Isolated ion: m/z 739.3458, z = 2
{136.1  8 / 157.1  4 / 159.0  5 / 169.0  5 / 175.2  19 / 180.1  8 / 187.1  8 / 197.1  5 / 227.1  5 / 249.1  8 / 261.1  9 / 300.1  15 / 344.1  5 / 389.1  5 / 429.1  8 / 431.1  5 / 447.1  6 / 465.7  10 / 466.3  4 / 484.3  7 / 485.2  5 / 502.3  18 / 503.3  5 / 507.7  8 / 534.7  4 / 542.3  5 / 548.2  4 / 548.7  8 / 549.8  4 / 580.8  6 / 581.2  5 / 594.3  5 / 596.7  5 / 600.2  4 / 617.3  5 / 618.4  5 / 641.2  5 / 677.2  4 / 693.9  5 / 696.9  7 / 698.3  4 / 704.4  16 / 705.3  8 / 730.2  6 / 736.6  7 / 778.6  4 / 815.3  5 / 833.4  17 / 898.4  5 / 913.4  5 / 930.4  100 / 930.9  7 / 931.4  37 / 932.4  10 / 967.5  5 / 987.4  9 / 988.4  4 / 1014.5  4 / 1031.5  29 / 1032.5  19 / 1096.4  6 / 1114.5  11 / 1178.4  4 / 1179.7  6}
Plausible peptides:
  GELM(ox)TPESDLVDR (almost certain)
Modified residues: oxidation on M4
Theoretical neutral mass: 1476.6766 Da
Precursor error: +0.3 ppm
Explained intensity: 56%
Cleavages seen: 10 of 12
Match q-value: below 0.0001
Protein match: Cytochrome c oxidase subunit 1 (Tery_0277, Q119R5)
Protein positions: 61-73
Neutral mass: 1476.677 Da
Order not fixed by the main ion series: G1-E2, V11-D12
Interpreted peaks:
ion	m/z
y1-H2O	157.1
a2	159.0
b2-H2O	169.0
y1	175.2
b2	187.1
b3	300.1
y3	389.1
b4-H2O	429.1
b4	447.1
y8^2	465.7
y4-H2O	484.3
y4	502.3
y4 13C	503.3
b5	548.2
y5-NH3	600.2
y5	617.3
y6	704.4
y6 13C	705.3
y7-H2O	815.3
y7	833.4
y8-NH3	913.4
y8	930.4
y9-NH3	1014.5
y9	1031.5
y9 13C	1032.5
y10	1178.4

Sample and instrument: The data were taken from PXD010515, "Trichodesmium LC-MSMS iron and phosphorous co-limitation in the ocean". Sample organism: Trichodesmium erythraeum IMS101. Conditions of this sample: strain: IMS101. Digestion of the proteins employed trypsin. For these measurements the instrument was Orbitrap Fusion. Fragments were measured at unit resolution, so match them within 0.5 m/z.